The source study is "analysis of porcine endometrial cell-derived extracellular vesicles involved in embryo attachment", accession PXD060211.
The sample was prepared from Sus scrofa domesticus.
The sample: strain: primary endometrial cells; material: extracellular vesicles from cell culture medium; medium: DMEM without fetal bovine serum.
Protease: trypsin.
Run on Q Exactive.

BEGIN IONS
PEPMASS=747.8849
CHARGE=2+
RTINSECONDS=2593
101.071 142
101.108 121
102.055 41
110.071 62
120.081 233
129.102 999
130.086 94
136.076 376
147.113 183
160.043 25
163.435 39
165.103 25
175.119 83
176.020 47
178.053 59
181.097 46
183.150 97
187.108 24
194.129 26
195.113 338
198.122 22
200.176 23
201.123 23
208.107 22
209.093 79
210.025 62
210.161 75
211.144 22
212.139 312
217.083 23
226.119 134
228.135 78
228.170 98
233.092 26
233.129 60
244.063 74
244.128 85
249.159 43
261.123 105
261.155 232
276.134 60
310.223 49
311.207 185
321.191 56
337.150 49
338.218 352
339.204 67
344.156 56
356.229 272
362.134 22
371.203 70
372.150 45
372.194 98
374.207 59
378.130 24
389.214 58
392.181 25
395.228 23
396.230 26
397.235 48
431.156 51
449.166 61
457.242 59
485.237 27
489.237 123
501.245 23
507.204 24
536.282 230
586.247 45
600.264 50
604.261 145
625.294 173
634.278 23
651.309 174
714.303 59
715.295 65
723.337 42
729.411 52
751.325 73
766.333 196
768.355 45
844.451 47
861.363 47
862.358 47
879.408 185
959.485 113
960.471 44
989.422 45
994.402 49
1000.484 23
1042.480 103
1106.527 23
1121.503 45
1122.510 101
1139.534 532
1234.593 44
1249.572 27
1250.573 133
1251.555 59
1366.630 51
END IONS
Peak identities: 147.113 (y1), 261.155 (y2), 389.214 (y3), 536.282 (y4), 651.309 (y5), 766.333 (y6), 1042.480 (y8), 1139.534 (y9), 228.170 (b2), 356.229 (b3), 844.451 (b7), 959.485 (b8), 129.102 (y1-H2O), 130.086 (y1-NH3), 244.128 (y2-NH3), 371.203 (y3-H2O), 634.278 (y5-NH3), 1122.510 (y9-NH3), 1249.572 (y10-H2O), 1250.573 (y10-NH3), 625.294 (y10-H2O++), 210.161 (b2-H2O), 211.144 (b2-NH3), 338.218 (b3-H2O), 339.204 (b3-NH3), 101.108 (a1), 200.176 (a2), 198.122 (int QP-CO), 226.119 (int QP), 228.135 (int VQ), 233.129 (int PY-CO), 261.123 (int PY), 276.134 (int FQ), 374.207 (int PYL), 378.130 (int DDF), 392.181 (int YLD), 507.204 (int YLDD), 604.261 (int PYLDD), 751.325 (int PYLDDF), 101.071 (immonium Q), 120.081 (immonium F), 136.076 (immonium Y)
Putative peptide: KVQPYLDDFQNK
Match probability: 99%
Modified residues: none; Formula: C68H103N17O21; Monoisotopic mass: 1493.7514 Da; Error: +2.5 ppm; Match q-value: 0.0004; Measured neutral mass: 1493.755 Da; Order not fixed by the main ion series: K1-V2, Y5-L6